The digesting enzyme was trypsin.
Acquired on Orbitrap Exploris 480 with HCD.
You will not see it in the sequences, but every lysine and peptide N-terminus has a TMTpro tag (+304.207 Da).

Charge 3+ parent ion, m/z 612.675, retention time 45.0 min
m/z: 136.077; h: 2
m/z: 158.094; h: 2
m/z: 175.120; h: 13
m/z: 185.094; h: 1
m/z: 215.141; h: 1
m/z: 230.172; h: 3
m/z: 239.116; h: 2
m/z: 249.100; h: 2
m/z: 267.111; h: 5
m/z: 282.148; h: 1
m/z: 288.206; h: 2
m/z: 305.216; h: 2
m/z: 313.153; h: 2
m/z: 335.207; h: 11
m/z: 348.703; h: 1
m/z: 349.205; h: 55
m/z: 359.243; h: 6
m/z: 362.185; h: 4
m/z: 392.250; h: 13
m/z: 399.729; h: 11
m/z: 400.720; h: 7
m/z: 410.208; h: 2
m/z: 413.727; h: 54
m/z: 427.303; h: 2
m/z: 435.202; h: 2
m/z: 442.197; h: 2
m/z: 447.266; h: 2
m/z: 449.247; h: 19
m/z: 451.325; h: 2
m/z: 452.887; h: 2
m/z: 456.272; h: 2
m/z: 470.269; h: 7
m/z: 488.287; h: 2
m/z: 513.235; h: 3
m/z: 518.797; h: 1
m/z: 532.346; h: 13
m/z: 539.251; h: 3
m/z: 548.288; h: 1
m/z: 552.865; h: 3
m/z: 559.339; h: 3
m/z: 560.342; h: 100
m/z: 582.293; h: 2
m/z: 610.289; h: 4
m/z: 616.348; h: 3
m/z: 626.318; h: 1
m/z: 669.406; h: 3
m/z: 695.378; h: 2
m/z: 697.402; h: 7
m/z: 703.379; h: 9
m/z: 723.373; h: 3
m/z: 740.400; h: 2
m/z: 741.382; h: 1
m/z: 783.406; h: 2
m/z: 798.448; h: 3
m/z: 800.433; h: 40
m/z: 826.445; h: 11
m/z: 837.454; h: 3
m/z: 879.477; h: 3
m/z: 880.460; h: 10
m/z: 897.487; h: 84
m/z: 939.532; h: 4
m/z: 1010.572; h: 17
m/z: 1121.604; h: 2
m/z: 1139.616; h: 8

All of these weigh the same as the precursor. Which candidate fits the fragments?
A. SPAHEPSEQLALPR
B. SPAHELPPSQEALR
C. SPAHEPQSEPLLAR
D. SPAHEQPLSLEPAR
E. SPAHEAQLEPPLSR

Answer: B

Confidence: almost certain, 99%
Annotated peaks:
158.094,y1-NH3
175.120,y1
185.094,internal PS
239.116,internal HE-CO
249.100,internal HE-H2O
267.111,internal HE
282.148,internal PPS
288.206,y2
305.216,intact tag
313.153,internal PSQ
349.205,b4++
359.243,y3
392.250,b1
400.720,y7++
410.208,internal PPSQ
413.727,b5++
435.202,internal PAHE
442.197,internal PSQE
449.247,y8++
470.269,b6++
488.287,y4
513.235,internal PSQEA
518.797,b7++
532.346,a3
539.251,internal PPSQE
548.288,internal PAHEL
560.342,b3
610.289,internal PPSQEA
616.348,y5
626.318,internal PSQEAL
669.406,a4
697.402,b4
703.379,y6
783.406,y7-NH3
798.448,a5
800.433,y7
826.445,b5
879.477,y8-H2O
880.460,y8-NH3
897.487,y8
939.532,b6
1010.572,y9
1121.604,y10-H2O
1139.616,y10